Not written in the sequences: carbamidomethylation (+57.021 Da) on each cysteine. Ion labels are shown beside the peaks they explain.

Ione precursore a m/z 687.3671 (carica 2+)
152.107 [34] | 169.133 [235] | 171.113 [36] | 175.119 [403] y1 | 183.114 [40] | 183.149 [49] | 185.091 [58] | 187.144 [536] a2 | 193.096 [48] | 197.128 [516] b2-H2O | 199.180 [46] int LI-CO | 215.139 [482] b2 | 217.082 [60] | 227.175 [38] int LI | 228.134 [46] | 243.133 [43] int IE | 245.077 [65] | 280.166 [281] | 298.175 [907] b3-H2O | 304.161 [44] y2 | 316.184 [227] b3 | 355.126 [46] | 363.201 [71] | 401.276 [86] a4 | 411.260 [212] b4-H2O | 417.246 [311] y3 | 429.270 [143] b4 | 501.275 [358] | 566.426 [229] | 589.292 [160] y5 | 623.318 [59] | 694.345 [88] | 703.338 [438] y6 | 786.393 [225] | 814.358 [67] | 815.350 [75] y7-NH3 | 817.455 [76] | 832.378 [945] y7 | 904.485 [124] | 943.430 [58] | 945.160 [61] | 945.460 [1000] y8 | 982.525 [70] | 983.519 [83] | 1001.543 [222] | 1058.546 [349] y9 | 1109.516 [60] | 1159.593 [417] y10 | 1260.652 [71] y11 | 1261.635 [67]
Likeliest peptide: ITTLIENGDLER - near certain, 99%
Bonds covered: 10 of 11
Source protein: ferredoxin--NADP(+) reductase (PA4615, Q9HVH6)
Position in protein: 196-207
Observed mass: 1372.720 Da
Order taken from the database: G8-D9

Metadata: The sample originates from Pseudomonas aeruginosa PAO1. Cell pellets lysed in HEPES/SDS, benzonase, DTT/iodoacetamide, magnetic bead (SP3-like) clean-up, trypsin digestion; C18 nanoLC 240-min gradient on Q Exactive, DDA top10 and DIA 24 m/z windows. Sample conditions: material: cells; medium: M9 minimal medium; time: 16 h (mid-log phase). The digest was prepared with trypsin. Mass spectrometer: Q Exactive.